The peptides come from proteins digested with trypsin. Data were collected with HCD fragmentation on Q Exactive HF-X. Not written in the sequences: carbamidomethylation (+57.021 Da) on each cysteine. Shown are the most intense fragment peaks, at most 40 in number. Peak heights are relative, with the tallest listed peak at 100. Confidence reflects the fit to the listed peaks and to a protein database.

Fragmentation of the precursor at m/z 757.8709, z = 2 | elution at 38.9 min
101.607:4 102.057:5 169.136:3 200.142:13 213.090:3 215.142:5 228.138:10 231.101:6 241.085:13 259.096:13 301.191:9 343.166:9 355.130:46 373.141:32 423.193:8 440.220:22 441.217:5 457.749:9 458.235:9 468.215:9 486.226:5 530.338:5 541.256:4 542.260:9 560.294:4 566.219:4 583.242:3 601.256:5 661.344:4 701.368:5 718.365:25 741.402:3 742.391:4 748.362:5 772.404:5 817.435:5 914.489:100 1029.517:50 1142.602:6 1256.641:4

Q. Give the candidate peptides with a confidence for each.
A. {"EENIDPVGTCVGPK": 0.99}

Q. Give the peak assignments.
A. 301.19: y3, 560.29: y5, 661.34: y6, 718.37: y7, 817.44: y8, 914.49: y9, 457.75: y9^2, 1029.52: y10, 1142.60: y11, 1256.64: y12, 259.10: b2, 373.14: b3, 486.23: b4, 601.26: b5, 241.09: b2-H2O, 355.13: b3-H2O, 468.22: b4-H2O, 583.24: b5-H2O, 102.06: a1, 231.10: a2, 200.14: internal NI-CO, 213.09: internal DP, 228.14: internal NI, 343.17: internal NID, 440.22: internal NIDP

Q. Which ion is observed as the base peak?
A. Peak m/z 914.489 -> y9: the last 9 residues (PVGTCVGPK), charge 1+.

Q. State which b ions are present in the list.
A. b2, b3, b4 and b5.

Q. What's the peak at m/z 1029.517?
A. m/z 1029.517 is assigned as y10, that is, the last 10 residues (DPVGTCVGPK), charge 1+.

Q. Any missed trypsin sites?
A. Zero missed sites.